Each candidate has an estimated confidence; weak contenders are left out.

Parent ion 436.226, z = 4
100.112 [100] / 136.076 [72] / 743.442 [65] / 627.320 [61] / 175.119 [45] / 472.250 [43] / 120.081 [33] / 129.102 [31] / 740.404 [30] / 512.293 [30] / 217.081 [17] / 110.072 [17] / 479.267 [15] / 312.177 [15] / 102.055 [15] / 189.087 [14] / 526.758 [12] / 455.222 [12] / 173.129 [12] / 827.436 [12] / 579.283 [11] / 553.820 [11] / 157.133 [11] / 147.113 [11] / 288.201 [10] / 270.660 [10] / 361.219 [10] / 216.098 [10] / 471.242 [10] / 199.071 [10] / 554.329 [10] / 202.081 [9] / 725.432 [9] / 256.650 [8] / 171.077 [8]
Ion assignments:
| m/z | ion |
|---|---|
| 175.119 | y1 +R |
| 312.177 | y2 +H |
| 512.293 | y4 +SL |
| 256.650 | y4++ |
| 627.320 | y5 +D |
| 740.404 | y6 +L |
| 827.436 | y7 +S |
| 471.242 | y8++ +N |
| 579.283 | y10++ +SE |
| 472.250 | b4 |
| 526.758 | y9-H2O++ |
| 455.222 | b4-NH3 |
| 102.055 | E immonium |
| 110.072 | H immonium |
Candidates, best first:
  KSQQLSENSLDSLHR, probability 0.99
Modifications: none
Molecular formula: C71H120N24O27
Protein match: DENN domain-containing protein 2B (Dennd2b, Q924W7)
Protein positions: 511-525
Organism: Mus musculus
Stretches of unproven order: K1-Q4, S6-E7, S12-L13

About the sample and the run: Sample organism: Mus musculus. The study seeks RNA-binding proteins that prefer m6A-modified RNA, using a biotinylated RNA bait from a known m6A site in the Dlg4 (PSD-95) mRNA 3'-UTR. Lysates of a mouse hippocampal cell line were pulled down with m6A-RNA, unmodified A-RNA or no RNA, and the eluates were compared by proteomics. The sample: strain: mHippoE-2; material: hippocampal cell line lysate; extract: RNA pulldown, streptavidin-agarose, biotin elution. The proteins had been digested by trypsin. Spectra were acquired on Q Exactive HF.